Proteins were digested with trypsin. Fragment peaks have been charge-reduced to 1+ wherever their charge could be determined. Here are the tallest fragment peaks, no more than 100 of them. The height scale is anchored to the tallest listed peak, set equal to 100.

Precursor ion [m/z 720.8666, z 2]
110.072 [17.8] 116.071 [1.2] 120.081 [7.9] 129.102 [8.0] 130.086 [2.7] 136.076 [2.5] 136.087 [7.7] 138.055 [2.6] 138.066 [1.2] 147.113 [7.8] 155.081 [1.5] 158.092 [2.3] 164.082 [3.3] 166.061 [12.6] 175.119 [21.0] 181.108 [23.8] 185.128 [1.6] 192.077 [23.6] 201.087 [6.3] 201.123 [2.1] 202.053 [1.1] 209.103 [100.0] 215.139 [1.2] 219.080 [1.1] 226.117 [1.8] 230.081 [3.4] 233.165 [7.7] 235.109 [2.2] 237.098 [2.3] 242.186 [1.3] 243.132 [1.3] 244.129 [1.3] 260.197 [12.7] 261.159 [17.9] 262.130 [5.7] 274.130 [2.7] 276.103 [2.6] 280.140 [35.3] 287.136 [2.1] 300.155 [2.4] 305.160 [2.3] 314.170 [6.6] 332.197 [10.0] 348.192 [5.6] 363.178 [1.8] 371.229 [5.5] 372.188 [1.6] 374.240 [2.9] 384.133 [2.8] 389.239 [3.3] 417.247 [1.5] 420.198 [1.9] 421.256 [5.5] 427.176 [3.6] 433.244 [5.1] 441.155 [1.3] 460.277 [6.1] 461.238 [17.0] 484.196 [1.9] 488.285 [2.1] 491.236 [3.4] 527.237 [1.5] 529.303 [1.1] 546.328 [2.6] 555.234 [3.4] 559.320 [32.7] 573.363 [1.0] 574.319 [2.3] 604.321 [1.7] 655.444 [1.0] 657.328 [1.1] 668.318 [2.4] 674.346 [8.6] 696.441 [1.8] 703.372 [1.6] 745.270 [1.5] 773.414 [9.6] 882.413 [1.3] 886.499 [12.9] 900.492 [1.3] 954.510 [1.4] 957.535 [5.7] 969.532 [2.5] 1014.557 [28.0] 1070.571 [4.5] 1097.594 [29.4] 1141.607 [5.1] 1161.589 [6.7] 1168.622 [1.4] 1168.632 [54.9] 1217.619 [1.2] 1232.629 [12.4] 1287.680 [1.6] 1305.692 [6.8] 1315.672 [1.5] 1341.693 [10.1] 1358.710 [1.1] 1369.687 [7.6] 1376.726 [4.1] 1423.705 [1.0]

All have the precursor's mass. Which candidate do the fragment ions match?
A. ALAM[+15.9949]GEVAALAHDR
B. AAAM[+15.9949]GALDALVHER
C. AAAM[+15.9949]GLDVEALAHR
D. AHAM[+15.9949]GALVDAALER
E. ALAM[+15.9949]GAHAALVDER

Answer: D
Matching b and y ions: 3 for A, 2 for B, 2 for C, 19 for D and 5 for E.

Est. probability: 0.99
Labelled peaks: [(175.119, "y1"), (417.247, "y3"), (488.285, "y4"), (559.320, "y5"), (674.346, "y6"), (773.414, "y7"), (886.499, "y8"), (957.535, "y9"), (1014.557, "y10"), (1161.589, "y11"), (1232.629, "y12"), (1369.687, "y13"), (209.103, "b2"), (280.140, "b3"), (427.176, "b4"), (484.196, "b5"), (555.234, "b6"), (668.318, "b7"), (882.413, "b9"), (158.092, "y1-NH3"), (287.136, "y2-NH3"), (1097.594, "y11-CH4SO"), (1168.632, "y12-CH4SO"), (1305.692, "y13-CH4SO"), (262.130, "b3-H2O"), (363.178, "b4-CH4SO"), (420.198, "b5-CH4SO"), (491.236, "b6-CH4SO"), (604.321, "b7-CH4SO"), (181.108, "a2"), (527.237, "a6"), (185.128, "internal AL"), (215.139, "internal LE-CO"), (219.080, "internal AM[+15.9949]"), (243.132, "internal LE"), (276.103, "internal AM[+15.9949]G"), (314.170, "internal ALE"), (110.072, "Imm-H")]